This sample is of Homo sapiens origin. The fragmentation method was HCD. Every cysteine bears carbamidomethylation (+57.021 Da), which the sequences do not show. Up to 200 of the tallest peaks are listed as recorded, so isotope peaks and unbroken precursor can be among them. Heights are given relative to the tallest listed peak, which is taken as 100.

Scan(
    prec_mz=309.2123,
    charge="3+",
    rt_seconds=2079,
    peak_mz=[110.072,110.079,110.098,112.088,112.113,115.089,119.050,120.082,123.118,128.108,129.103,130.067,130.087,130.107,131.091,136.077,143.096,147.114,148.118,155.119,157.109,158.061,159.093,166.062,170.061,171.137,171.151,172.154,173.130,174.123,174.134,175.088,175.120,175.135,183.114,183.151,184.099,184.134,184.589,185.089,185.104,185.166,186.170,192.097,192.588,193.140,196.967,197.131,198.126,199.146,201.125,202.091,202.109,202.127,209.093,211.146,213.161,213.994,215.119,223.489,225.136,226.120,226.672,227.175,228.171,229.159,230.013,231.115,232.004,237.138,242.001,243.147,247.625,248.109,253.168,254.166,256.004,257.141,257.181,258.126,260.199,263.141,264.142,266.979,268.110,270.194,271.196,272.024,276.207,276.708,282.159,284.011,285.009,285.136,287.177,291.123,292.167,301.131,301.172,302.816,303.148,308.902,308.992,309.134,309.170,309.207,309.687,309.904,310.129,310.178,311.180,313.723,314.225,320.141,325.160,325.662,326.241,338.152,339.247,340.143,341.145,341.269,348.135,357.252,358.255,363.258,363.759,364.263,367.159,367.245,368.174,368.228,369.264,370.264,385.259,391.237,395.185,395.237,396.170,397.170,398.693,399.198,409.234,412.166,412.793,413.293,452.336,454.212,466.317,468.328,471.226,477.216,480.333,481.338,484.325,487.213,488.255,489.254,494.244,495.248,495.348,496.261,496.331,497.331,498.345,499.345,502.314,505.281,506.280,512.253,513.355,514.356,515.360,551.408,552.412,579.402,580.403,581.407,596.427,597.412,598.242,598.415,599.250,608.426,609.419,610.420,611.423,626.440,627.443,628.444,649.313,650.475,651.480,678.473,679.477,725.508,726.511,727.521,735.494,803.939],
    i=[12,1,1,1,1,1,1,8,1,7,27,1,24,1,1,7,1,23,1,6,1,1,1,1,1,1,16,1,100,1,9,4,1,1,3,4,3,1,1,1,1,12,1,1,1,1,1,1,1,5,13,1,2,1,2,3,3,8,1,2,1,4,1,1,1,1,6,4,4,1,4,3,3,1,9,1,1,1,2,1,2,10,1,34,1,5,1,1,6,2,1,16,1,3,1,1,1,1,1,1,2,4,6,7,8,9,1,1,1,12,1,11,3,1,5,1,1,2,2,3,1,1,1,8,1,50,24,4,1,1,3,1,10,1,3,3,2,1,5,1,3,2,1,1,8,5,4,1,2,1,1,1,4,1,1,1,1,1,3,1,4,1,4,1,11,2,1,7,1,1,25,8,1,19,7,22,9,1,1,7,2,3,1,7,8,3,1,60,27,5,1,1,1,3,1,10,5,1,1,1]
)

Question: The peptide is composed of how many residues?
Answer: Its length is 8 residues.

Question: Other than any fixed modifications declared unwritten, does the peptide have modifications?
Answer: Nope.

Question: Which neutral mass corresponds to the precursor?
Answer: (m/z − 1.00728) × 3 = 924.615 Da.

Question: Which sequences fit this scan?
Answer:
  TVVLRPLK (firm, 99%)

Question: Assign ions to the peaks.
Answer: {"147.11": "y1 +K", "260.20": "y2 +L", "357.25": "y3 +P", "513.36": "y4 +R", "257.18": "y4^2+", "626.44": "y5 +L", "313.72": "y5^2+", "725.51": "y6 +V", "363.26": "y6^2+", "412.79": "y7^2+ +V", "201.13": "b2 +TV", "129.10": "y1-H2O", "130.09": "y1-NH3", "495.35": "y4-H2O", "496.33": "y4-NH3", "609.42": "y5-NH3", "183.11": "b2-H2O", "173.13": "a2", "171.15": "internal VV-CO", "183.15": "internal PL-CO", "185.17": "internal VL-CO", "199.15": "internal VV", "211.15": "internal PL", "213.16": "internal VL", "270.19": "internal LR", "367.25": "internal LRP", "369.26": "internal VLR", "466.32": "internal VLRP", "480.33": "internal LRPL", "112.09": "imm R-NH3", "130.11": "y1-H2O isotope", "131.09": "y1-NH3 isotope", "148.12": "y1 isotope", "172.15": "internal VV-CO isotope", "174.13": "a2 isotope", "175.14": "a2 2nd isotope", "186.17": "internal VL-CO isotope", "202.13": "b2 isotope", "271.20": "internal LR isotope", "314.23": "y5^2+ isotope", "358.26": "y3 isotope", "363.76": "y6^2+ isotope", "364.26": "y6^2+ 2nd isotope", "370.26": "internal VLR isotope", "413.29": "y7^2+ isotope", "481.34": "internal LRPL isotope", "497.33": "y4-NH3 isotope", "514.36": "y4 isotope", "515.36": "y4 2nd isotope", "610.42": "y5-NH3 isotope", "611.42": "y5-NH3 2nd isotope", "627.44": "y5 isotope", "628.44": "y5 2nd isotope", "726.51": "y6 isotope"}

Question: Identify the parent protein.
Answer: Translocon-associated protein subunit beta (SSR2, P43308), residues 92 to 99.

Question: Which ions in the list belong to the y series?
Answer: y1, y2, y3, y4, y5, y6 and y7.

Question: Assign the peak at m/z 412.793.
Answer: m/z 412.793, ion y7^2+, the last 7 residues (VVLRPLK), charge 2+.

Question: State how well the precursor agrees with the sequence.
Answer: m/z (calc) = 309.2113; error = +3.3 ppm.